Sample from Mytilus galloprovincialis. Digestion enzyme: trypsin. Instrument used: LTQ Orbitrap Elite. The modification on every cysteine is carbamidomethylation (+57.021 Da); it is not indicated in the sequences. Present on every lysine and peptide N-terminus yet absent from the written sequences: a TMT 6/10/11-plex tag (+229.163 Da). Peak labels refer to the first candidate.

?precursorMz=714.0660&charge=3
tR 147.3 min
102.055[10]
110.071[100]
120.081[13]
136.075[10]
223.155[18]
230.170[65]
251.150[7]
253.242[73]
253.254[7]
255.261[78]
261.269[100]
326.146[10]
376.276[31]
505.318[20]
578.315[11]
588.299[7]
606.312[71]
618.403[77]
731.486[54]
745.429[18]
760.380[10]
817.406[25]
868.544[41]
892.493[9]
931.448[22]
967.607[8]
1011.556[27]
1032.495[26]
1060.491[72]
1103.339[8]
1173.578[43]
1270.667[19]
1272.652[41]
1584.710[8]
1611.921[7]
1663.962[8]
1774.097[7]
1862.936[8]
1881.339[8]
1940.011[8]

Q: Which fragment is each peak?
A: 102.055 imm. E, 110.071 imm. H, 223.155 int HI-CO, 230.170 whole tag, 251.150 int HI, 326.146 int PGGN, 376.276 y1, 505.318 y2, 578.315 a4, 588.299 b4-H2O, 606.312 b4, 618.403 y3, 731.486 y4, 760.380 b6, 817.406 b7, 868.544 y5, 931.448 b8, 967.607 y6, 1032.495 a9, 1060.491 b9, 1173.578 b10, 1272.652 b11

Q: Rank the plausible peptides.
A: MSGTPGGNELVHILEK (99%)

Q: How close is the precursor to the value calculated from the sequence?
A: By calculation the m/z is 714.0661, which means an error of -0.1 ppm.

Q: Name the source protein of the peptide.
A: Glutamate carboxypeptidase 2 (MGAL_10B071643, A0A8B6F005), residues 140 to 155.

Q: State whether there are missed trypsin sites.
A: No missed cleavages.

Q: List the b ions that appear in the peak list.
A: b4, b6, b7, b8, b9, b10 and b11.